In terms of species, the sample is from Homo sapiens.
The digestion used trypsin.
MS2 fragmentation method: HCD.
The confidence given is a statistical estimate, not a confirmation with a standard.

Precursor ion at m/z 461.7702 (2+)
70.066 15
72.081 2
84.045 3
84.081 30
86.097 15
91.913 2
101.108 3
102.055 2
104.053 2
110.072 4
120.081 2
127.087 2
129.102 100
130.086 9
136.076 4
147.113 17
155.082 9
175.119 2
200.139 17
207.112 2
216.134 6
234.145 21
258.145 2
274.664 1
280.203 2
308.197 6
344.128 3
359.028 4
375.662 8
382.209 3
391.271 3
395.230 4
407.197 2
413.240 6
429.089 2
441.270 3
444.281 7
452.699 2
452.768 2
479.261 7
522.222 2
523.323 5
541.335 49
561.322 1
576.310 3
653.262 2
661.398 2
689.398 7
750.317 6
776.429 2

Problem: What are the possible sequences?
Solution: [Gln->pyro-Glu]-QAAKPPISK (prob. 98%)

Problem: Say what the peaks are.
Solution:
- 147.113: y1
- 234.145: y2
- 444.281: y4
- 541.335: y5
- 382.209: b4
- 479.261: b5
- 576.310: b6
- 689.398: b7
- 776.429: b8
- 129.102: y1-H2O
- 130.086: y1-NH3
- 216.134: y2-H2O
- 523.323: y5-H2O
- 84.045: a1
- 155.082: a2
- 452.768: precursor-H2O^2+
- 200.139: int(AK)
- 308.197: int(PPI)
- 395.230: int(PPIS)
- 70.066: P immonium
- 84.081: K-NH3 immonium
- 86.097: L/I immonium
- 101.108: K immonium

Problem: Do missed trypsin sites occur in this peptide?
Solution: None present.

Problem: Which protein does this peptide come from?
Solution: ATPase family AAA domain-containing protein 2 (ATAD2, Q6PL18), residues 940 to 948.

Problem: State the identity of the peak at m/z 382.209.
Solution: The peak at m/z 382.209 is the ion b4, which here means the first 4 residues (QAAK), charge 1+.

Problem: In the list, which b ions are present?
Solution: b4, b5, b6, b7 and b8.